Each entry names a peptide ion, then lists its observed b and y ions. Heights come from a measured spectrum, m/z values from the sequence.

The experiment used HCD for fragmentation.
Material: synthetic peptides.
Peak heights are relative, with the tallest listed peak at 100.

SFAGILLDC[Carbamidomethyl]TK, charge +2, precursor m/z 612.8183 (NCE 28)
[
147.113/2 "y1"
235.108/56 "b2"
248.160/3 "y2"
306.145/17 "b3"
363.166/26 "b4"
408.191/10 "y3"
476.250/13 "b5"
495.768/4 "y9++"
523.218/26 "y4"
569.302/2 "y10++"
589.334/5 "b6"
636.302/46 "y5"
702.419/2 "b7"
749.386/100 "y6"
862.470/16 "y7"
919.492/61 "y8"
990.529/84 "y9"
]

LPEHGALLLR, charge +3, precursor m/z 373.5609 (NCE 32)
[
175.119/26 "y1"
288.203/19 "y2"
390.248/100 "y7++"
401.287/26 "y3"
454.769/6 "y8++"
503.296/11 "y9++"
514.371/18 "y4"
585.408/15 "y5"
605.304/5 "b6"
642.430/81 "y6"
718.388/2 "b7"
779.489/24 "y7"
908.531/8 "y8"
]

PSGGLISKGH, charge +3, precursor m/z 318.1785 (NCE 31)
[
156.077/71 "y1"
185.092/11 "b2"
213.098/100 "y2"
214.616/2 "y4++"
242.114/9 "b3"
271.158/2 "y5++"
299.135/65 "b4"
327.700/2 "y6++"
341.193/19 "y3"
356.211/2 "y7++"
384.722/3 "y8++"
412.219/16 "b5"
428.225/54 "y4"
541.309/20 "y5"
654.393/2 "y6"
711.415/2 "y7"
]

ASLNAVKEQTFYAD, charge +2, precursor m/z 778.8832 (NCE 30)
[
134.045/3 "y1"
159.076/51 "b2"
205.082/3 "y2"
272.160/11 "b3"
386.203/83 "b4"
407.227/8 "b8++"
457.241/96 "b5"
471.256/32 "b9++"
521.780/6 "b10++"
556.309/71 "b6"
616.261/9 "y5"
684.404/10 "b7"
744.320/4 "y6"
813.446/39 "b8"
941.505/100 "b9"
1001.457/55 "y8"
1100.526/40 "y9"
1171.563/26 "y10"
1285.606/25 "y11"
]

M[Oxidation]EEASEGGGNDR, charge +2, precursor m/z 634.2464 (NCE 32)
[
175.119/26 "y1"
277.085/59 "b2"
406.128/44 "b3"
477.165/17 "b4"
575.253/93 "y6"
704.296/40 "y7"
791.328/96 "y8"
862.365/100 "y9"
991.408/85 "y10"
1120.450/17 "y11"
]